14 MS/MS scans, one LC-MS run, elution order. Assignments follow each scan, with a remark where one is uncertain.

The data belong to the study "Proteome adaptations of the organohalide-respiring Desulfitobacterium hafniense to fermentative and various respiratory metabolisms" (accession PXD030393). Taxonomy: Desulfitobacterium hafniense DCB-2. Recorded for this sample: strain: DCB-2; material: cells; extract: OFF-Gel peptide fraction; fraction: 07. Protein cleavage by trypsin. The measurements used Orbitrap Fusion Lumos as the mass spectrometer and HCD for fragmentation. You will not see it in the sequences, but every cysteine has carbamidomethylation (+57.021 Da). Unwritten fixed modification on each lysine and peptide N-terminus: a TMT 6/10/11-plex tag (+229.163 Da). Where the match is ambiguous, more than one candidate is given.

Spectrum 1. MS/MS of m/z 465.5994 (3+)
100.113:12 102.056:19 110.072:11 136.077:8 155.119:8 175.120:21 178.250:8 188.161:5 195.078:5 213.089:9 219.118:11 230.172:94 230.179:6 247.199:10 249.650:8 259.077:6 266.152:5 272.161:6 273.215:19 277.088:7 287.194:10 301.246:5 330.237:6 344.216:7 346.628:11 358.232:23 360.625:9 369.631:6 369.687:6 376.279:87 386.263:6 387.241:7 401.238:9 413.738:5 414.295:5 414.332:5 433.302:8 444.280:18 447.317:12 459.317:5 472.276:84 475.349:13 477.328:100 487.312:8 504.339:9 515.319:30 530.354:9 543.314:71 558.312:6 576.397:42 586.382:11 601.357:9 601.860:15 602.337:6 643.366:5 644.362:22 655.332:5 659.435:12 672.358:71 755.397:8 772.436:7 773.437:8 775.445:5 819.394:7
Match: GANAEM[Oxidation]VTK (99%)
Ions assigned: immonium E (102.056); cleaved tag (230.172); internal-EM[Oxidation]-H2O (259.077); internal-EM[Oxidation] (277.088); b1 (287.194); a2 (330.237); b2 (358.232); y1 (376.279); a3 (444.280); y2-H2O (459.317); b3 (472.276); y2 (477.328); a4 (515.319); b4 (543.314); y3 (576.397); a5 (644.362); b5-NH3 (655.332); y4-CH4SO (659.435); b5 (672.358); b6-CH4SO (755.397); b6 (819.394)

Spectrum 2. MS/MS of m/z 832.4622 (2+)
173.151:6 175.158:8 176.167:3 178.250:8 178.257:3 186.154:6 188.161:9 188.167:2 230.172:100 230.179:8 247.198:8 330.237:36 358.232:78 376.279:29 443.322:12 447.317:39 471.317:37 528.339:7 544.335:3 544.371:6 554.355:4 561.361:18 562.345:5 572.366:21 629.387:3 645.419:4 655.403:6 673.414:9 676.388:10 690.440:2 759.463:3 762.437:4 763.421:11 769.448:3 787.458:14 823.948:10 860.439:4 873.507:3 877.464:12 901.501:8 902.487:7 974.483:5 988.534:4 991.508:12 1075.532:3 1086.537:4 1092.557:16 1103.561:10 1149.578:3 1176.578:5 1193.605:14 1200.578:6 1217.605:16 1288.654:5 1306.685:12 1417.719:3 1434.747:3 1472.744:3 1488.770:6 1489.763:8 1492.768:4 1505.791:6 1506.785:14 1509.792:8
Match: QLTTNNSN[Deamidated]NAK (95%)
Ions assigned: cleaved tag (230.172); a1 (330.237); b1 (358.232); y1 (376.279); a2 (443.322); y2 (447.317); b2 (471.317); y3-NH3 (544.335); a3 (544.371); b3-H2O (554.355); y3 (561.361); b3 (572.366); a4 (645.419); b4-H2O (655.403); b4 (673.414); y4 (676.388); a5 (759.463); y5 (763.421); b5-H2O (769.448); b5 (787.458); precursor-NH3++ (823.948); y6-NH3 (860.439); a6 (873.507); y6 (877.464); b6 (901.501); y7-NH3 (974.483); b7 (988.534); y7 (991.508); y8-NH3 (1075.532); b8-NH3 (1086.537); y8 (1092.557); b8 (1103.561); y9-NH3 (1176.578); y9 (1193.605); b9-NH3 (1200.578); b9 (1217.605); b10 (1288.654); y10 (1306.685)

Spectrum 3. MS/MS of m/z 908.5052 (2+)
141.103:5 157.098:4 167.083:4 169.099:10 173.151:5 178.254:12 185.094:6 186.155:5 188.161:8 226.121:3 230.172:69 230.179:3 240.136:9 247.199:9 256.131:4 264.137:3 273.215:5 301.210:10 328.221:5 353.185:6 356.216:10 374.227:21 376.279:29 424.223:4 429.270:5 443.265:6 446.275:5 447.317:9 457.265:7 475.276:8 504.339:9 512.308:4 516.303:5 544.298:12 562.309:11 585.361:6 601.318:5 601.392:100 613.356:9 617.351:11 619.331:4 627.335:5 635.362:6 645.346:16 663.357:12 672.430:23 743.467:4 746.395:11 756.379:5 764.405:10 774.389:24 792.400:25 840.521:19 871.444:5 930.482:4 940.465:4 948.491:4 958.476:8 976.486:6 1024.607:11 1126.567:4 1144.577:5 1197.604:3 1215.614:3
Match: unknown

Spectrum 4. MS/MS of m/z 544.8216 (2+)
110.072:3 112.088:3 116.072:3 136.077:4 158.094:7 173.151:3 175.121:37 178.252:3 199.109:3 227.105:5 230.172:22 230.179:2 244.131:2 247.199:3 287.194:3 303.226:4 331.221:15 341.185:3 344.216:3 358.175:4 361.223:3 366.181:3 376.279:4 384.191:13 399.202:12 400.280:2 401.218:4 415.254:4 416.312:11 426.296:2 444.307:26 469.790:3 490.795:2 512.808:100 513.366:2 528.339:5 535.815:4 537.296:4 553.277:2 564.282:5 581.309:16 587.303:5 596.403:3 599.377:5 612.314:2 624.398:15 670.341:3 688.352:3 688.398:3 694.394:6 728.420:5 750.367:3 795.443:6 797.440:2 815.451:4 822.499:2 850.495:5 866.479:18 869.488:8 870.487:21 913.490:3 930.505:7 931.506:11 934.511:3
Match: NALAESVR (99%)
Ions assigned: immonium R-NH3 (112.088); y1-NH3 (158.094); y1 (175.121); cleaved tag (230.172); b1 (344.216); y3 (361.223); b2 (415.254); b3 (528.339); precursor-H2O++ (535.815); b4 (599.377); b5 (728.420); b6-H2O (797.440); b6 (815.451)

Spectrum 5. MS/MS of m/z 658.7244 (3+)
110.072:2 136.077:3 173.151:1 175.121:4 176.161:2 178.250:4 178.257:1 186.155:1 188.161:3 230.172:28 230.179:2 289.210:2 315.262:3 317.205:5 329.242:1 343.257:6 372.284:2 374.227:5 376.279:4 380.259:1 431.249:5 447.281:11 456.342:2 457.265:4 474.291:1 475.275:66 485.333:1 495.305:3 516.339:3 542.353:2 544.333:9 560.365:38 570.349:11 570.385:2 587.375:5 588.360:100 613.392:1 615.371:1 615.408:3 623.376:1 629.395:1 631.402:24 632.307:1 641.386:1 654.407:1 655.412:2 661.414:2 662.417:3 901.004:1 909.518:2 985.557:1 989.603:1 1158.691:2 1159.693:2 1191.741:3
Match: ILNQTADTELNKR (75%)
Ions assigned: y1 (175.121); cleaved tag (230.172); a1 (315.262); b1 (343.257); y4++ (380.259); b2 (456.342); y6++ (495.305); b3 (570.385); y3-NH3 (629.395); b7 (985.557); y6 (989.603)

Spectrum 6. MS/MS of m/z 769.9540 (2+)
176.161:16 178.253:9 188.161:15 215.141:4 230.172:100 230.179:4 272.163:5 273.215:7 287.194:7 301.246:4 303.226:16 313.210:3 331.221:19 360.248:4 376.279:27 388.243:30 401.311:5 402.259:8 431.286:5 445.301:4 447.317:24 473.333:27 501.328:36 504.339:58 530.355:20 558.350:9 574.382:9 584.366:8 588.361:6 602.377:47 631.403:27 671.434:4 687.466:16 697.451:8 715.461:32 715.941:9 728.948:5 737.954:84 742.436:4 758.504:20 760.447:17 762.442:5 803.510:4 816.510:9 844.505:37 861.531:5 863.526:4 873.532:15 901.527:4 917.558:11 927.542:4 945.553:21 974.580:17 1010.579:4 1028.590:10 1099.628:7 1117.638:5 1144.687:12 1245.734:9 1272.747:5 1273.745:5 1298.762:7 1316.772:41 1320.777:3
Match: TGLTLETM[Oxidation]AK (99%)
Ions assigned: cleaved tag (230.172); internal-GLT (272.163); a1 (303.226); b1 (331.221); a2 (360.248); y1 (376.279); b2 (388.243); y2 (447.317); a3 (473.333); b3 (501.328); y3-CH4SO (530.355); a4 (574.382); b4-H2O (584.366); b4 (602.377); y4-CH4SO (631.403); a5 (687.466); b5-H2O (697.451); b5 (715.461); precursor-CH4SO++ (737.954); y5-CH4SO (760.447); a6 (816.510); b6 (844.505); y6-CH4SO (873.532); a7 (917.558); b7-H2O (927.542); b7 (945.553); y7-CH4SO (974.580); b8-CH4SO (1028.590); b9-CH4SO (1099.628); y9-CH4SO (1144.687)

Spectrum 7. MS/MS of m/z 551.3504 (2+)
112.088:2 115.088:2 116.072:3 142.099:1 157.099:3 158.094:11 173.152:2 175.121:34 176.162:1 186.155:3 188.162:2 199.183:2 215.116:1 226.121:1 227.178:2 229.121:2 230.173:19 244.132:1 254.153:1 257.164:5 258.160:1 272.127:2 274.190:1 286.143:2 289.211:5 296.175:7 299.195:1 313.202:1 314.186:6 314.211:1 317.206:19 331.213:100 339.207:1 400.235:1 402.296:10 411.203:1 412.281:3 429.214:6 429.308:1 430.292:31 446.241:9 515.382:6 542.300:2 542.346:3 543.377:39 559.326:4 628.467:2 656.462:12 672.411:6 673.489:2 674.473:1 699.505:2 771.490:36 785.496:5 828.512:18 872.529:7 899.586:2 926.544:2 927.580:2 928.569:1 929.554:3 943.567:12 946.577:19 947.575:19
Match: SIIIN[Deamidated]GVR (99%)
Ions assigned: immonium R-NH3 (112.088); internal-GV (157.099); y1-NH3 (158.094); y1 (175.121); internal-II-CO (199.183); internal-II (227.178); internal-IN[Deamidated] (229.121); cleaved tag (230.173); y2-NH3 (257.164); internal-N[Deamidated]GV (272.127); y2 (274.190); internal-IN[Deamidated]G (286.143); a1 (289.211); y3-H2O (313.202); y3-NH3 (314.186); b1 (317.206); y3 (331.213); a2 (402.296); b2-H2O (412.281); y4-NH3 (429.214); b2 (430.292); y4 (446.241); a3 (515.382); y5-NH3 (542.300); precursor-H2O++ (542.346); b3 (543.377); y5 (559.326); a4 (628.467); b4 (656.462); y6 (672.411); b5 (771.490); y7 (785.496); b6 (828.512); a7 (899.586); b7 (927.580)

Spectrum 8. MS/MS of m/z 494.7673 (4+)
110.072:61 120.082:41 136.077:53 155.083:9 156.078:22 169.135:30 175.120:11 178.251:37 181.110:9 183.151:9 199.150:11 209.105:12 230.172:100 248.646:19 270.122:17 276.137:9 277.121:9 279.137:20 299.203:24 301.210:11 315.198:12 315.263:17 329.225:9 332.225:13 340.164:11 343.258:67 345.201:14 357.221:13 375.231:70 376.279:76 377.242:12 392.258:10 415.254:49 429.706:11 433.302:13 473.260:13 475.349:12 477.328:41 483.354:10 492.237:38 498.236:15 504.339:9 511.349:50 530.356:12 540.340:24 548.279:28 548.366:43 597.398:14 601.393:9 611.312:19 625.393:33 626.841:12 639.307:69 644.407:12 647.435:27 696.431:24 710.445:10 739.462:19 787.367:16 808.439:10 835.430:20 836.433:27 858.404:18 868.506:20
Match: LPALDEIHAGLH[Oxidation]GHGGH (40%); alternatively LPALDEIHAGLHGH[Oxidation]GGH (35%)
The fragments leave the site open.
Ions assigned, assuming the first: immonium H (110.072); y1 (156.078); cleaved tag (230.172); y3 (270.122); a1 (315.263); b1 (343.258); y9++ (429.706); a3 (483.354); y10++ (498.236); b3 (511.349); b5 (739.462); y8 (787.367); y9 (858.404); b6 (868.506)

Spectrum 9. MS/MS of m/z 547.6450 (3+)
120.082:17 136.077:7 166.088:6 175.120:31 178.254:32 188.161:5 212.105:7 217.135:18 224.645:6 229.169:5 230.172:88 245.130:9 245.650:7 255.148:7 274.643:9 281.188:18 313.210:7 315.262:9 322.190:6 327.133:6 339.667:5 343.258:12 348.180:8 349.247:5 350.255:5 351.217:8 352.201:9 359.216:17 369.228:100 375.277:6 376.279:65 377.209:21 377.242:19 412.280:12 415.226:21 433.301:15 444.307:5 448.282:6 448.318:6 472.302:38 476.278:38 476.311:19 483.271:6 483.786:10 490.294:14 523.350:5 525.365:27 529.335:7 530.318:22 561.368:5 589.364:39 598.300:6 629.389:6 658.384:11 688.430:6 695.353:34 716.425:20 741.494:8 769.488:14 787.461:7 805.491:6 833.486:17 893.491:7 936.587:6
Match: M[Oxidation]VIPFLPN[Deamidated]NPPR (80%); alternatively M[Oxidation]VIPFLPNN[Deamidated]PPR (15%)
The fragments leave the site open.
Ions assigned, assuming the first: immonium F (120.082); y1 (175.120); cleaved tag (230.172); y2-NH3 (255.148); internal-PN[Deamidated]N (327.133); y6-NH3++ (339.667); y6++ (348.180); y3-H2O (351.217); y3-NH3 (352.201); y3 (369.228); b1 (377.209); b2-CH4SO (412.280); a2 (448.282); b2 (476.278); y4 (483.271); b3-CH4SO (525.365); a3 (561.368); b3 (589.364); y5 (598.300); y6 (695.353); b5-CH4SO (769.488); a5 (805.491); b5 (833.486)

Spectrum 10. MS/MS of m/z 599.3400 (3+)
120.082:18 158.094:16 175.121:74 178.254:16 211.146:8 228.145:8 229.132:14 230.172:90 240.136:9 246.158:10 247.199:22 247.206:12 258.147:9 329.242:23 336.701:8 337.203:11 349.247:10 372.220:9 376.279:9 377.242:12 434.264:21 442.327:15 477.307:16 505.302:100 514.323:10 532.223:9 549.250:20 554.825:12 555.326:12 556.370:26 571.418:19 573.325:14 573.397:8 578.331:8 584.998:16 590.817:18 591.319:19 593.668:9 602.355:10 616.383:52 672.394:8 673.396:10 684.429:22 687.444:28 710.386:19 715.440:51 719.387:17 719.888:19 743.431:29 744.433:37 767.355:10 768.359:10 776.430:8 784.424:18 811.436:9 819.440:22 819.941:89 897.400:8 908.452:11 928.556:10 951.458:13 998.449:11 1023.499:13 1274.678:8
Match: FGAPLITNDGVTIAR plus a sodium ion in place of a proton (+21.982 Da), site not determined (90%)
Ions assigned: immonium F (120.082); y1-NH3 (158.094); y1 (175.121); y2-NH3 (229.132); cleaved tag (230.172); internal-GVT-H2O (240.136); y2 (246.158); internal-GVT (258.147); a1 (349.247); b1 (377.242); b2 (434.264); a3 (477.307); b3 (505.302); precursor-NH3+++ (593.668); b4 (602.355); y6 (616.383); a5 (687.444); y14++ (710.386); b5 (715.440); y9-NH3 (951.458); y12-NH3 (1274.678)

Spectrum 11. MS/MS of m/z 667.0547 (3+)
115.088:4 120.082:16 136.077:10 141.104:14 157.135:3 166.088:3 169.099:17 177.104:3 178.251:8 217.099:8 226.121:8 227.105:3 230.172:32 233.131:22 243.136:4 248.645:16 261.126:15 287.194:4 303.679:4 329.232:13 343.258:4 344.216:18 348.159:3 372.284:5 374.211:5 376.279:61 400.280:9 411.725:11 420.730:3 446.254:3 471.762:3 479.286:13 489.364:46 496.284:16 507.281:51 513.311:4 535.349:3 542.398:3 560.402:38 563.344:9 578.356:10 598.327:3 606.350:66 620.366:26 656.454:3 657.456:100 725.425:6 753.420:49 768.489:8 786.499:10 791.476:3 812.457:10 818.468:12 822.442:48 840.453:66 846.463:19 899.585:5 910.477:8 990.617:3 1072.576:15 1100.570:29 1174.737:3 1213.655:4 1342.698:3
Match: NYVFSPYLEPAIK (99%)
Ions assigned: immonium F (120.082); immonium Y (136.077); internal-PA-CO (141.104); internal-PA (169.099); internal-EP (227.105); cleaved tag (230.172); internal-PY-CO (233.131); internal-LE (243.136); internal-PY (261.126); y4++ (329.232); b1 (344.216); internal-SPY (348.159); internal-PYL (374.211); y1 (376.279); a2 (479.286); y2 (489.364); b2 (507.281); y3 (560.402); a3 (578.356); b3 (606.350); y4 (657.456); a4 (725.425); b4 (753.420); y5-H2O (768.489); y5 (786.499); a5 (812.457); b5-H2O (822.442); b5 (840.453); y6 (899.585); a7 (1072.576); b7 (1100.570); b8 (1213.655); b9 (1342.698)

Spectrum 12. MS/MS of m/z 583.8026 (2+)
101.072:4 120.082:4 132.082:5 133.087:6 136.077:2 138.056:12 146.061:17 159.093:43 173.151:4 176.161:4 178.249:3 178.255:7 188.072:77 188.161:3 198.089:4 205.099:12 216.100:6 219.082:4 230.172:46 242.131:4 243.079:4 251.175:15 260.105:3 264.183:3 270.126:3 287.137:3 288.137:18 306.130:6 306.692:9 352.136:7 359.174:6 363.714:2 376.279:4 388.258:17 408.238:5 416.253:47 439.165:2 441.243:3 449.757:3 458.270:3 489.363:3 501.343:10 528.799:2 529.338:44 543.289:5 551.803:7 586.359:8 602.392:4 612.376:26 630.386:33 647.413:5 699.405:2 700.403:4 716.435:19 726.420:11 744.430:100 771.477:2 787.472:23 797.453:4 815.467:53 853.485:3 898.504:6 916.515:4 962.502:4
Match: WITNAM[Oxidation]W (99%)
Ions assigned: immonium W (159.093); internal-TN-H2O (198.089); y1 (205.099); internal-TN (216.100); internal-AM[Oxidation] (219.082); cleaved tag (230.172); internal-TNA (287.137); y2-CH4SO (288.137); y2 (352.136); y3-CH4SO (359.174); a1 (388.258); b1 (416.253); a2 (501.343); b2 (529.338); precursor-CH4SO++ (551.803); a3 (602.392); b3-H2O (612.376); b3 (630.386); a4 (716.435); b4-H2O (726.420); b4 (744.430); a5 (787.472); b5-H2O (797.453); b5 (815.467); b6-CH4SO (898.504); b6 (962.502)

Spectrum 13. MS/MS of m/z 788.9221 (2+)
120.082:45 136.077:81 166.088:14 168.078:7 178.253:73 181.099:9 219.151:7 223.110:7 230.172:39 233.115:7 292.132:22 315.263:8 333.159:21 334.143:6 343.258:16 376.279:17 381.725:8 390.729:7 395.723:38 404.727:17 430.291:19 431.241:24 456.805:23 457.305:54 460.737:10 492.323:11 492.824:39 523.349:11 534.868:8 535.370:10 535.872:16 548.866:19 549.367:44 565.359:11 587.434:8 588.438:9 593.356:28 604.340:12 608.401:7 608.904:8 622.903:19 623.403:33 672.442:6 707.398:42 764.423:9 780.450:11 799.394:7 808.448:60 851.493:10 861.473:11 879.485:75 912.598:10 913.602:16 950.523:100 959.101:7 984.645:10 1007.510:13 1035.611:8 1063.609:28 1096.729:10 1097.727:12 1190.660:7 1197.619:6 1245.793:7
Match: ISYNTAALYQGF (99%)
Ions assigned: immonium F (120.082); immonium Y (136.077); y1 (166.088); y2 (223.110); cleaved tag (230.172); internal-YQ (292.132); a1 (315.263); y3-H2O (333.159); y3-NH3 (334.143); b1 (343.258); b2 (430.291); a3 (565.359); b3 (593.356); b4 (707.398); a5 (780.450); b5 (808.448); a6 (851.493); b6-H2O (861.473); b6 (879.485); b7 (950.523); a8 (1035.611); b8 (1063.609)

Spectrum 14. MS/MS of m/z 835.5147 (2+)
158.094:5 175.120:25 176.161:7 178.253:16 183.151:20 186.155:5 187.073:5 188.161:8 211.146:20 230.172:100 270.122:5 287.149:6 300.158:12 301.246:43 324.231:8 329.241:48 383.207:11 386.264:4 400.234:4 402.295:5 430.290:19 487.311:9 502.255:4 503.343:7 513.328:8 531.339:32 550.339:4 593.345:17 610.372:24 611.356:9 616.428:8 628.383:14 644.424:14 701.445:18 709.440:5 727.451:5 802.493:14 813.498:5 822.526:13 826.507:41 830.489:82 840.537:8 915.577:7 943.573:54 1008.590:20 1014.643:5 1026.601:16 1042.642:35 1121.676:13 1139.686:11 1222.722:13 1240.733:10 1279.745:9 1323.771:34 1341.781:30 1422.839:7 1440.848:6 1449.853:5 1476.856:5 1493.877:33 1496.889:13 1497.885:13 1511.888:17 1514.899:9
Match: VTTLGELVP[Oxidation]LLNR (75%)
Ions assigned: y1-NH3 (158.094); y1 (175.120); internal-GE (187.073); cleaved tag (230.172); internal-LGE (300.158); a1 (301.246); b1 (329.241); a2 (402.295); b2 (430.290); a3 (503.343); b3-H2O (513.328); b3 (531.339); y5-NH3 (611.356); a4 (616.428); y5 (628.383); b4 (644.424); b5 (701.445); y6 (727.451); a6 (802.493); precursor-H2O++ (826.507); b6 (830.489); y7 (840.537); a7 (915.577); b7 (943.573); y9-H2O (1008.590); a8 (1014.643); y9 (1026.601); b8 (1042.642); y10-H2O (1121.676); y10 (1139.686); y11-H2O (1222.722); y11 (1240.733); y12-H2O (1323.771); y12 (1341.781)